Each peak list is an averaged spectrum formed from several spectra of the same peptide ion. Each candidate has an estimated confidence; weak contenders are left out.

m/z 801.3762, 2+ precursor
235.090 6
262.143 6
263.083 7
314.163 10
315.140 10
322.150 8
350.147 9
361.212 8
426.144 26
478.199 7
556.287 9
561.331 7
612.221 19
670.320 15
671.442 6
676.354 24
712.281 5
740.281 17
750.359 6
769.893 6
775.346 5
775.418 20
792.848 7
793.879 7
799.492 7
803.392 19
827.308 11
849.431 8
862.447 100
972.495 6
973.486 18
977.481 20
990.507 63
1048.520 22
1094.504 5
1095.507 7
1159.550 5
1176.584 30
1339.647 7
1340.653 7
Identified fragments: 235.090 is a2; 262.143 is y2; 263.083 is b2; 315.140 is internal WQ; 322.150 is internal YW-CO; 350.147 is internal YW; 361.212 is y3; 426.144 is b3; 478.199 is internal YWQ; 561.331 is y5; 612.221 is b4; 670.320 is y11++; 676.354 is y6; 712.281 is a5; 740.281 is b5; 775.418 is y7; 792.848 is precursor-NH3++; 827.308 is b6; 862.447 is y8; 972.495 is y9-H2O; 973.486 is y9-NH3; 990.507 is y9; 1159.550 is y10-NH3; 1176.584 is y10; 1339.647 is y11; 1340.653 is y11 isotope
Ranking:
* MMYWQSVDSLVSR | 0.99
Modified residues: none
Chemical formula: C70H108N18O21S2
Calculated mass: 1600.7378 Da
Backbone bonds with an ion: 9 of 12
Order taken from the database: S9-L10, S12-R13

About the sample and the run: The sample material stems from Zea mays. Precursors were fragmented using CID.